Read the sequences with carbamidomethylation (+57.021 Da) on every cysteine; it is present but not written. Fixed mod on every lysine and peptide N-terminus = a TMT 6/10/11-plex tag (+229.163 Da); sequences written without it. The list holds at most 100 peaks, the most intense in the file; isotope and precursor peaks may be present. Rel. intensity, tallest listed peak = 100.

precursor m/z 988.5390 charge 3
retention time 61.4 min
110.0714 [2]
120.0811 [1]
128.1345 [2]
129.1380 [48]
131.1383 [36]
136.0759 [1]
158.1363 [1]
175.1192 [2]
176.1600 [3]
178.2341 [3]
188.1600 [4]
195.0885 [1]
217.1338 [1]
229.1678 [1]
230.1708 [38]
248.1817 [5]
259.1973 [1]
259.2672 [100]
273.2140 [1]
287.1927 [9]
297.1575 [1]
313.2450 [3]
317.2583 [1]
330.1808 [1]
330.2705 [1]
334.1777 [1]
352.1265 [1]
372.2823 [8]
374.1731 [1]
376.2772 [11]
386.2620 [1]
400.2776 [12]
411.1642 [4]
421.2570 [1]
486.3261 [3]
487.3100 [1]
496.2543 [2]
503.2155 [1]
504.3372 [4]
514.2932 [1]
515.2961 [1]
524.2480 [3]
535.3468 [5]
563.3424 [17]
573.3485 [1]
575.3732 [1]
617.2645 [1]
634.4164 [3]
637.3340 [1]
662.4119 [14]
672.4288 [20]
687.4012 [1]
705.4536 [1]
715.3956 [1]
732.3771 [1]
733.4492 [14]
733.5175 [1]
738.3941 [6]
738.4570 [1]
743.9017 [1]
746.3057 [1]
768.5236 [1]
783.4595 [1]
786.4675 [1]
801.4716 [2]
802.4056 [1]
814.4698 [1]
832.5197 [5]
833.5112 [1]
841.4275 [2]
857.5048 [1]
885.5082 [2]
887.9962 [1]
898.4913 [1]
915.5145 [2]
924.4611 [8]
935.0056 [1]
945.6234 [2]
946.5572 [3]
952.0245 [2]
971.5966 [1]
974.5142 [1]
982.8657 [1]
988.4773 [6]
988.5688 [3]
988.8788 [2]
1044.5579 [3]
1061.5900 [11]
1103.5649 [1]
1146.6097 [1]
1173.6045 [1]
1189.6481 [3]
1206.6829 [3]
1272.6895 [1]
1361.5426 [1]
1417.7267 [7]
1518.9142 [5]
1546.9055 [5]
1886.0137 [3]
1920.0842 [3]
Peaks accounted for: y1 +K (376.28); y2 +Q (504.34); y3 +A (575.37); y4 +P (672.43); y5 +E (801.47); y6 +N (915.51); y7 +E (1044.56); y8 +E (1173.60); y10 +PF (1417.73); y11^2 +K (888.00); y12^2 +Q (952.02); b1 +G (287.19); b2 +I (400.28); b3 +Y (563.34); b4 +V (662.41); b5 +A (733.45); b6 +V (832.52); b7 +N (946.56); b8 +D (1061.59); b9 +Q (1189.65); b10 +K (1546.91); b13 +PFE (1920.08); b16^2 +ENE (1146.61); y2-H2O (486.33); y2-NH3 (487.31); y5-H2O (783.46); y6-NH3 (898.49); y12-NH3 (1886.01); a1 (259.20); a2 (372.28); a3 (535.35); a4 (634.42); a5 (705.45); a10 (1518.91); p-NH3^3 (982.87); int. PAQ (297.16); int. YVA (334.18); int. PFE (374.17); int. PFEE (503.22); int. PFEEN (617.26); int. NDQK (715.40); int. PFEENE (746.31); immonium F (120.08); immonium Y (136.08); whole tag (230.17); reporter ion (128.13); reporter ion (129.14); reporter ion (131.14)
Proposed sequence: GIYVAVNDQKPFEENEPAQK
Probability: 99%
Precursor error: -1.9 ppm
Cleavages seen: 18 of 19
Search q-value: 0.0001
Protein match: UDP-N-acetylmuramoylalanine--D-glutamate ligase (murD, Q03522)
Position in protein: 32-51
Protein's organism: Bacillus subtilis
Measured neutral mass: 2962.595 Da

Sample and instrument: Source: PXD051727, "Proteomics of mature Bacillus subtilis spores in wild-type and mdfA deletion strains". The sample was prepared from Bacillus subtilis PY79. Experimental condition: strain: PY79; material: mature spores; extract: high pH reversed-phase peptide fraction; fraction: 4. Protein cleavage by trypsin. Measured on Orbitrap Fusion.